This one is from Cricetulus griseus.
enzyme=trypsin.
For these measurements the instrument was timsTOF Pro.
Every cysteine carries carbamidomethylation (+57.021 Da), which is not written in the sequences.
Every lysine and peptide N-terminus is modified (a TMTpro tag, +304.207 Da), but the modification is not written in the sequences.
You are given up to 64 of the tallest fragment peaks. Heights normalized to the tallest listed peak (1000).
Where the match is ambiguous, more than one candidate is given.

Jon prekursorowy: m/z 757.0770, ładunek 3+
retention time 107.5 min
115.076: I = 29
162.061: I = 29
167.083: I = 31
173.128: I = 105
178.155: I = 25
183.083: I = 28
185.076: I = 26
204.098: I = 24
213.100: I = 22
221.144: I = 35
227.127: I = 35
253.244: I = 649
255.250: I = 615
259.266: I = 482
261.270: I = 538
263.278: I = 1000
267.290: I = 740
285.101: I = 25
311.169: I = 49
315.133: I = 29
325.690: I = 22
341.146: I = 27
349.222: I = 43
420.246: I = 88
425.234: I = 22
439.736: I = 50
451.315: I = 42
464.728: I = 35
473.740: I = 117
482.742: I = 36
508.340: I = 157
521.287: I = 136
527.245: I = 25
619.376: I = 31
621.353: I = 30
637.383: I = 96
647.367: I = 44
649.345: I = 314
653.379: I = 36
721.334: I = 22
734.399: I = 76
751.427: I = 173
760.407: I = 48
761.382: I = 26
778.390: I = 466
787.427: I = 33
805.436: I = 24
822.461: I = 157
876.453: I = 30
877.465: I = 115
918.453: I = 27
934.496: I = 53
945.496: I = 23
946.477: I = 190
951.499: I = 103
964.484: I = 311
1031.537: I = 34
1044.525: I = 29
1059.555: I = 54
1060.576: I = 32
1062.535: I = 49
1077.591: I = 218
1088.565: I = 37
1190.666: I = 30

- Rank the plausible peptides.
  DTQEVSLLQEANEGK (confidence 0.99)

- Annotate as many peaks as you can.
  {"y1": 451.315, "y2": 508.340, "y3": 637.383, "y4": 751.427, "y5": 822.461, "y6": 951.499, "y9^2": 653.379, "b1": 420.246, "b2": 521.287, "b3": 649.345, "b4": 778.390, "b5": 877.465, "b6": 964.484, "b7": 1077.591, "b8": 1190.666, "y3-18": 619.376, "y4-17": 734.399, "y5-17": 805.436, "y6-17": 934.496, "y7-17": 1062.535, "b6-18": 946.477, "b7-18": 1059.555, "a3": 621.353}

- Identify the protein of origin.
  Apoptotic chromatin condensation inducer in the nucleus (Acin1, A0A9J7F2V6), residues 363 to 377; number of other genes with the same peptide: 1.

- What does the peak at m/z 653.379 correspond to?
  It is y9^2 at m/z 653.379: the last 9 residues (LLQEANEGK), charge 2+.

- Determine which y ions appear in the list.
  y1, y2, y3, y4, y5, y6 and y9.

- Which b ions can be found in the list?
  b1, b2, b3, b4, b5, b6, b7 and b8.